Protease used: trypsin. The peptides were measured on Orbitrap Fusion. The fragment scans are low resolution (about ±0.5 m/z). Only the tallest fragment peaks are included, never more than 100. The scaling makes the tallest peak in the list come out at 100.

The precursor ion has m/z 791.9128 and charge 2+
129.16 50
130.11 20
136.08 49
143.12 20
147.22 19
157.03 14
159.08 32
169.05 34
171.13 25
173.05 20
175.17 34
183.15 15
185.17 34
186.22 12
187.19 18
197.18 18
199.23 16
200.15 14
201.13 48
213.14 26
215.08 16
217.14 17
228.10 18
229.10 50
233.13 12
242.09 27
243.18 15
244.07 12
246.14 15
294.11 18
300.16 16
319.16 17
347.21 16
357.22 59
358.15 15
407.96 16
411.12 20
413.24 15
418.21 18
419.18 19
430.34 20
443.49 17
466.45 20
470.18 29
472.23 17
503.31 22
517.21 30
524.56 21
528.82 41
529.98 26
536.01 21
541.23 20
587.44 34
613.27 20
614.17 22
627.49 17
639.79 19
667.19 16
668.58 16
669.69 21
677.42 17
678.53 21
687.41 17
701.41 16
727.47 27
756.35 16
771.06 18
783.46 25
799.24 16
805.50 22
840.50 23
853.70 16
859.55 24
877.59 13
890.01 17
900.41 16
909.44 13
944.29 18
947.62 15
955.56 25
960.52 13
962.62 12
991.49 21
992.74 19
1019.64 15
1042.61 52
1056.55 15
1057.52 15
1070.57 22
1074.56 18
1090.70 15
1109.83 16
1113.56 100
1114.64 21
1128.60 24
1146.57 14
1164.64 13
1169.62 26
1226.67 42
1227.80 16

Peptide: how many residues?
The peptide is 15 residues long.

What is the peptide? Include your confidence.
DLQLASDISHALSGR (0.99)

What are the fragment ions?
1113.56 → y11
357.22 → b3
1042.61 → y10
229.10 → b2
201.13 → a2
1226.67 → y12
175.17 → y1
470.18 → b4
727.47 → y7
955.56 → y9
840.50 → y8
503.31 → y5
1114.64 → y11 M+1
319.16 → y3
1227.80 → y12 M+1
358.15 → b3 M+1

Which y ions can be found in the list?
y1, y3, y5, y7, y8, y9, y10, y11 and y12.

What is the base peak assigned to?
You are looking at y11 at m/z 1113.56, which corresponds to the last 11 residues (ASDISHALSGR), charge 1+.